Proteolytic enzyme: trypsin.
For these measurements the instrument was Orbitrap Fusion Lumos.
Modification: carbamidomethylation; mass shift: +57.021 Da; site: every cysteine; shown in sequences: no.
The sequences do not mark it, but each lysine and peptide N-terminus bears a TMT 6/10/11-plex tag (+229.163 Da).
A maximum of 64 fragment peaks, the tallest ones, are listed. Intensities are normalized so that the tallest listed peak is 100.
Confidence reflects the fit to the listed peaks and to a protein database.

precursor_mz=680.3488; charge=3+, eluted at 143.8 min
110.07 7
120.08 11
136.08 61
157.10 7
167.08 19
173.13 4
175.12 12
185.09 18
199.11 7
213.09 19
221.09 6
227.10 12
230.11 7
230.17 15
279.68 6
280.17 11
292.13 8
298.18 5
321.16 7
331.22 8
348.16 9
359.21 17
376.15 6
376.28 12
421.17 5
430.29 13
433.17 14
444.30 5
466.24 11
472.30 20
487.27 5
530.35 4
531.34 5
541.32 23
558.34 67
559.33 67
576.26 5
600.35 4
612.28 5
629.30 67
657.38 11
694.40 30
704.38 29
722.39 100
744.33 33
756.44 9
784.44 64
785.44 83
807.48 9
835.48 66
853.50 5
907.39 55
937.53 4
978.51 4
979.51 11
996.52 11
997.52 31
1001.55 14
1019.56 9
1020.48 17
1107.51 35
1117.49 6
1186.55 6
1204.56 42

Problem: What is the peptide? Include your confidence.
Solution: ELSYLPSLYDYGAYR
Probability correct: 99%

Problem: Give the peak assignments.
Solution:
136.08: Y immonium
157.10: int PS-CO
167.08: int PS-H2O
175.12: y(1)
185.09: int PS
221.09: int YG
230.17: cleaved tag
280.17: int LPS-H2O
292.13: int YGA
298.18: int LPS
321.16: y(2)-NH3
331.22: a(1)
359.21: b(1)
444.30: a(2)
466.24: y(4)
472.30: b(2)
531.34: a(3)
541.32: b(3)-H2O
559.33: b(3)
576.26: int PSLYD
612.28: y(5)-NH3
629.30: y(5)
694.40: a(4)
704.38: b(4)-H2O
722.39: b(4)
744.33: y(6)
807.48: a(5)
835.48: b(5)
907.39: y(7)
1001.55: b(7)-H2O
1019.56: b(7)
1020.48: y(8)
1107.51: y(9)
1186.55: y(10)-H2O
1204.56: y(10)